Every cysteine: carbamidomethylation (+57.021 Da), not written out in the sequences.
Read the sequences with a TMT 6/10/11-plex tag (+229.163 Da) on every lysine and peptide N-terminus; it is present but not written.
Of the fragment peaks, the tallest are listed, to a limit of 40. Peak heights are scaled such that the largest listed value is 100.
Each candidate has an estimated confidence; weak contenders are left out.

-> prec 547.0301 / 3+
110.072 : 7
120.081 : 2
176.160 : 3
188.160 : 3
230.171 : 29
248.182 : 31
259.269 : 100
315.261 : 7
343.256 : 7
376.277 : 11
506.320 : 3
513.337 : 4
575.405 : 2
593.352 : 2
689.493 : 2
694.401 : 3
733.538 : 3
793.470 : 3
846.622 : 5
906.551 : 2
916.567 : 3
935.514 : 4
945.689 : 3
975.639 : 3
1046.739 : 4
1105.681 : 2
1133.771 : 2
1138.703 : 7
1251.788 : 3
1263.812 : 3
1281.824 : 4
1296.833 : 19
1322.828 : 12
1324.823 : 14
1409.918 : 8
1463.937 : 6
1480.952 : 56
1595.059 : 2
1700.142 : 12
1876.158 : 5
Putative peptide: IYSTVLKK
How sure: 99%
Calculated monoisotopic mass: 1638.0689 Da; Precursor error: -0.2 ppm; Matched intensity: 27%; Protein match: CTP synthase (pyrG, P13242); Residues: 94-101; Measured neutral mass: 1638.068 Da; Residues whose order the peaks leave open: none
Interpreted peaks:
230.171 → cleaved tag
315.261 → a1
343.256 → b1
376.277 → y1
506.320 → b2
593.352 → b3
694.401 → b4
733.538 → y2
793.470 → b5
846.622 → y3
906.551 → b6
945.689 → y4
1046.739 → y5
1133.771 → y6
1263.812 → b7
1296.833 → y7

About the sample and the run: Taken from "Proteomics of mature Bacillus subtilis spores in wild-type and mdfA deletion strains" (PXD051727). The sample analysed here came from Bacillus subtilis PY79. Conditions of this sample: strain: PY79; material: mature spores; extract: high pH reversed-phase peptide fraction; fraction: 8. Digestion protease: trypsin. The mass spectrometer used for acquisition was Orbitrap Fusion.